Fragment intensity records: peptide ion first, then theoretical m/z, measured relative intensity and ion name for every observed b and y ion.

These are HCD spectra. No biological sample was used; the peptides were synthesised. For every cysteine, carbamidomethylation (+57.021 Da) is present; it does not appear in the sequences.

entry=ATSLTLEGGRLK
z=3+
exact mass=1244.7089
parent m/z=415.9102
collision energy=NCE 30
│ m/z (Th) │ Int. │ assignment │
│ 147.113 │ 7 │ y1 │
│ 173.092 │ 25 │ b2 │
│ 260.197 │ 4 │ y2 │
│ 265.674 │ 7 │ y5++ │
│ 330.195 │ 7 │ y6++ │
│ 386.737 │ 15 │ y7++ │
│ 437.261 │ 32 │ y8++ │
│ 473.319 │ 7 │ y4 │
│ 493.803 │ 12 │ y9++ │
│ 530.341 │ 82 │ y5 │
│ 537.319 │ 33 │ y10++ │
│ 587.843 │ 10 │ y11++ │
│ 659.383 │ 100 │ y6 │
│ 772.468 │ 48 │ y7 │
│ 873.515 │ 47 │ y8 │
│ 986.599 │ 2 │ y9 │

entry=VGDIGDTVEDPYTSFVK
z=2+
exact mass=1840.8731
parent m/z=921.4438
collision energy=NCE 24
│ m/z (Th) │ Int. │ assignment │
│ 147.113 │ 11 │ y1 │
│ 157.097 │ 3 │ b2 │
│ 246.181 │ 9 │ y2 │
│ 272.124 │ 74 │ b3 │
│ 385.208 │ 24 │ b4 │
│ 393.250 │ 8 │ y3 │
│ 442.230 │ 14 │ b5 │
│ 480.282 │ 16 │ y4 │
│ 557.257 │ 28 │ b6 │
│ 581.329 │ 12 │ y5 │
│ 658.304 │ 23 │ b7 │
│ 744.393 │ 2 │ y6 │
│ 757.373 │ 27 │ b8 │
│ 785.885 │ 20 │ y14++ │
│ 841.445 │ 82 │ y7 │
│ 843.399 │ 5 │ y15++ │
│ 871.910 │ 6 │ y16++ │
│ 886.415 │ 15 │ b9 │
│ 956.472 │ 49 │ y8 │
│ 1001.442 │ 23 │ b10 │
│ 1085.515 │ 100 │ y9 │
│ 1184.583 │ 50 │ y10 │
│ 1261.558 │ 3 │ b12 │
│ 1285.631 │ 40 │ y11 │
│ 1362.606 │ 3 │ b13 │
│ 1400.658 │ 25 │ y12 │
│ 1457.679 │ 92 │ y13 │
│ 1570.764 │ 2 │ y14 │

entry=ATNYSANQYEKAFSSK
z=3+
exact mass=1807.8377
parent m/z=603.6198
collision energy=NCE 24
│ m/z (Th) │ Int. │ assignment │
│ 147.113 │ 2 │ y1 │
│ 173.092 │ 27 │ b2 │
│ 234.145 │ 2 │ y2 │
│ 287.135 │ 11 │ b3 │
│ 321.177 │ 4 │ y3 │
│ 334.192 │ 1 │ y6++ │
│ 398.714 │ 1 │ y7++ │
│ 450.198 │ 5 │ b4 │
│ 468.245 │ 2 │ y4 │
│ 480.245 │ 1 │ y8++ │
│ 537.230 │ 1 │ b5 │
│ 539.282 │ 3 │ y5 │
│ 544.275 │ 2 │ y9++ │
│ 601.296 │ 12 │ y10++ │
│ 608.267 │ 1 │ b6 │
│ 636.815 │ 29 │ y11++ │
│ 667.377 │ 2 │ y6 │
│ 680.331 │ 100 │ y12++ │
│ 722.310 │ 1 │ b7 │
│ 744.841 │ 1 │ b13++ │
│ 761.862 │ 60 │ y13++ │
│ 796.420 │ 2 │ y7 │
│ 818.884 │ 87 │ y14++ │
│ 831.873 │ 1 │ b15++ │
│ 869.408 │ 4 │ y15++ │
│ 959.483 │ 3 │ y8 │
│ 1087.542 │ 1 │ y9 │
│ 1201.585 │ 1 │ y10 │
│ 1272.622 │ 1 │ y11 │
│ 1359.654 │ 1 │ y12 │

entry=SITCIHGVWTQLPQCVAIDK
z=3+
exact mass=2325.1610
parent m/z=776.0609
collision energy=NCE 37
│ m/z (Th) │ Int. │ assignment │
│ 147.113 │ 27 │ y1 │
│ 201.123 │ 30 │ b2 │
│ 262.140 │ 56 │ y2 │
│ 302.171 │ 5 │ b3 │
│ 353.184 │ 5 │ y6++ │
│ 375.224 │ 17 │ y3 │
│ 446.261 │ 30 │ y4 │
│ 462.202 │ 6 │ b4 │
│ 465.739 │ 28 │ y8++ │
│ 545.329 │ 13 │ y5 │
│ 575.286 │ 3 │ b5 │
│ 705.360 │ 28 │ y6 │
│ 712.345 │ 15 │ b6 │
│ 769.366 │ 33 │ b7 │
│ 833.419 │ 13 │ y7 │
│ 868.435 │ 45 │ b8 │
│ 930.471 │ 100 │ y8 │
│ 1043.555 │ 9 │ y9 │
│ 1054.514 │ 14 │ b9 │
│ 1155.562 │ 10 │ b10 │
│ 1171.614 │ 3 │ y10 │
│ 1283.620 │ 12 │ b11 │
│ 1396.704 │ 4 │ b12 │

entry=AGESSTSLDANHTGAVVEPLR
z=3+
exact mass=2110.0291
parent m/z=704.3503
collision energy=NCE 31
│ m/z (Th) │ Int. │ assignment │
│ 129.066 │ 60 │ b2 │
│ 175.119 │ 40 │ y1 │
│ 258.108 │ 69 │ b3 │
│ 345.140 │ 41 │ b4 │
│ 385.256 │ 67 │ y3 │
│ 432.173 │ 7 │ b5 │
│ 514.298 │ 31 │ y4 │
│ 539.804 │ 24 │ y10++ │
│ 596.825 │ 16 │ y11++ │
│ 613.367 │ 39 │ y5 │
│ 632.344 │ 25 │ y12++ │
│ 689.857 │ 56 │ y13++ │
│ 712.435 │ 20 │ y6 │
│ 746.399 │ 47 │ y14++ │
│ 783.472 │ 11 │ y7 │
│ 789.915 │ 100 │ y15++ │
│ 883.955 │ 77 │ y17++ │
│ 927.471 │ 72 │ y18++ │
│ 941.541 │ 55 │ y9 │
│ 1020.503 │ 14 │ y20++ │
│ 1078.600 │ 20 │ y10 │
│ 1192.643 │ 11 │ y11 │
│ 1263.680 │ 8 │ y12 │
│ 1378.707 │ 7 │ y13 │

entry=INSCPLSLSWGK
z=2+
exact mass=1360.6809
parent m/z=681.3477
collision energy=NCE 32
│ m/z (Th) │ Int. │ assignment │
│ 147.113 │ 6 │ y1 │
│ 204.134 │ 14 │ y2 │
│ 228.134 │ 44 │ b2 │
│ 315.166 │ 32 │ b3 │
│ 390.214 │ 17 │ y3 │
│ 444.253 │ 8 │ y8++ │
│ 475.197 │ 3 │ b4 │
│ 477.246 │ 28 │ y4 │
│ 524.268 │ 7 │ y9++ │
│ 572.250 │ 1 │ b5 │
│ 590.330 │ 12 │ y5 │
│ 677.362 │ 22 │ y6 │
│ 772.366 │ 1 │ b7 │
│ 790.446 │ 7 │ y7 │
│ 885.450 │ 1 │ b8 │
│ 887.499 │ 100 │ y8 │
│ 1047.529 │ 11 │ y9 │
│ 1134.561 │ 29 │ y10 │
│ 1215.583 │ 1 │ b11 │
│ 1248.604 │ 7 │ y11 │

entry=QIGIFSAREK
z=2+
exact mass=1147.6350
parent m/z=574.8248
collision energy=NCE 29
│ m/z (Th) │ Int. │ assignment │
│ 147.113 │ 5 │ y1 │
│ 242.150 │ 20 │ b2 │
│ 276.155 │ 2 │ y2 │
│ 299.171 │ 12 │ b3 │
│ 369.201 │ 10 │ y6++ │
│ 412.255 │ 5 │ b4 │
│ 425.743 │ 3 │ y7++ │
│ 432.257 │ 3 │ y3 │
│ 454.253 │ 12 │ y8++ │
│ 501.772 │ 19 │ b9++ │
│ 503.294 │ 8 │ y4 │
│ 510.795 │ 7 │ y9++ │
│ 590.326 │ 38 │ y5 │
│ 737.394 │ 93 │ y6 │
│ 850.478 │ 8 │ y7 │
│ 873.494 │ 1 │ b8 │
│ 907.500 │ 100 │ y8 │
│ 1002.537 │ 2 │ b9 │
│ 1020.584 │ 5 │ y9 │

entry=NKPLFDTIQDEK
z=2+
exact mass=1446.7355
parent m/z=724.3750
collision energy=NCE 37
│ m/z (Th) │ Int. │ assignment │
│ 147.113 │ 36 │ y1 │
│ 243.145 │ 48 │ b2 │
│ 276.155 │ 68 │ y2 │
│ 340.198 │ 5 │ b3 │
│ 391.182 │ 50 │ y3 │
│ 453.282 │ 4 │ b4 │
│ 519.241 │ 89 │ y4 │
│ 600.350 │ 2 │ b5 │
│ 603.306 │ 10 │ y10++ │
│ 632.325 │ 46 │ y5 │
│ 667.354 │ 2 │ y11++ │
│ 733.373 │ 59 │ y6 │
│ 816.425 │ 8 │ b7 │
│ 848.400 │ 51 │ y7 │
│ 929.509 │ 2 │ b8 │
│ 995.468 │ 73 │ y8 │
│ 1108.552 │ 32 │ y9 │
│ 1205.605 │ 100 │ y10 │

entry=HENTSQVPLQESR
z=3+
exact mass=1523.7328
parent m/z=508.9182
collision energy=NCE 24
│ m/z (Th) │ Int. │ assignment │
│ 175.119 │ 6 │ y1 │
│ 262.151 │ 2 │ y2 │
│ 267.109 │ 8 │ b2 │
│ 285.119 │ 3 │ b5++ │
│ 349.149 │ 6 │ b6++ │
│ 365.198 │ 68 │ y6++ │
│ 391.194 │ 2 │ y3 │
│ 398.683 │ 8 │ b7++ │
│ 414.732 │ 5 │ y7++ │
│ 482.199 │ 8 │ b4 │
│ 519.252 │ 13 │ y4 │
│ 569.231 │ 6 │ b5 │
│ 632.336 │ 5 │ y5 │
│ 697.290 │ 59 │ b6 │
│ 729.389 │ 100 │ y6 │
│ 796.358 │ 30 │ b7 │
│ 828.457 │ 5 │ y7 │
│ 956.516 │ 2 │ y8 │

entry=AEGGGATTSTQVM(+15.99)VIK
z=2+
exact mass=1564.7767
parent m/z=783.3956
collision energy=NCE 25
│ m/z (Th) │ Int. │ assignment │
│ 147.113 │ 23 │ y1 │
│ 201.087 │ 17 │ b2 │
│ 258.108 │ 9 │ b3 │
│ 260.197 │ 23 │ y2 │
│ 315.130 │ 9 │ b4 │
│ 359.265 │ 14 │ y3 │
│ 372.151 │ 15 │ b5 │
│ 443.188 │ 39 │ b6 │
│ 506.301 │ 26 │ y4 │
│ 544.236 │ 21 │ b7 │
│ 562.305 │ 4 │ y10++ │
│ 597.824 │ 2 │ y11++ │
│ 605.369 │ 18 │ y5 │
│ 626.334 │ 3 │ y12++ │
│ 645.284 │ 12 │ b8 │
│ 654.845 │ 9 │ y13++ │
│ 683.356 │ 59 │ y14++ │
│ 732.316 │ 6 │ b9 │
│ 733.428 │ 17 │ y6 │
│ 747.877 │ 12 │ y15++ │
│ 833.364 │ 3 │ b10 │
│ 834.475 │ 36 │ y7 │
│ 921.507 │ 72 │ y8 │
│ 961.422 │ 4 │ b11 │
│ 1022.555 │ 84 │ y9 │
│ 1060.491 │ 6 │ b12 │
│ 1123.603 │ 100 │ y10 │
│ 1194.640 │ 18 │ y11 │
│ 1207.526 │ 6 │ b13 │
│ 1251.661 │ 14 │ y12 │
│ 1306.594 │ 8 │ b14 │
│ 1308.683 │ 7 │ y13 │
│ 1365.704 │ 16 │ y14 │
│ 1419.678 │ 10 │ b15 │

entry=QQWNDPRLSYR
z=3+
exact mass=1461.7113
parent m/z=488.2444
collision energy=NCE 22
│ m/z (Th) │ Int. │ assignment │
│ 175.119 │ 1 │ y1 │
│ 257.124 │ 2 │ b2 │
│ 347.703 │ 1 │ y5++ │
│ 396.230 │ 100 │ y6++ │
│ 425.214 │ 1 │ y3 │
│ 443.204 │ 1 │ b3 │
│ 453.743 │ 3 │ y7++ │
│ 510.765 │ 7 │ y8++ │
│ 538.298 │ 1 │ y4 │
│ 603.804 │ 15 │ y9++ │
│ 667.834 │ 1 │ y10++ │
│ 672.274 │ 6 │ b5 │

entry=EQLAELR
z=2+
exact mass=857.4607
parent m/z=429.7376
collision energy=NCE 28
│ m/z (Th) │ Int. │ assignment │
│ 175.119 │ 11 │ y1 │
│ 244.645 │ 1 │ y4++ │
│ 258.108 │ 15 │ b2 │
│ 288.203 │ 45 │ y2 │
│ 301.187 │ 8 │ y5++ │
│ 365.216 │ 1 │ y6++ │
│ 371.193 │ 2 │ b3 │
│ 417.246 │ 50 │ y3 │
│ 442.230 │ 1 │ b4 │
│ 488.283 │ 100 │ y4 │
│ 601.367 │ 96 │ y5 │
│ 729.425 │ 1 │ y6 │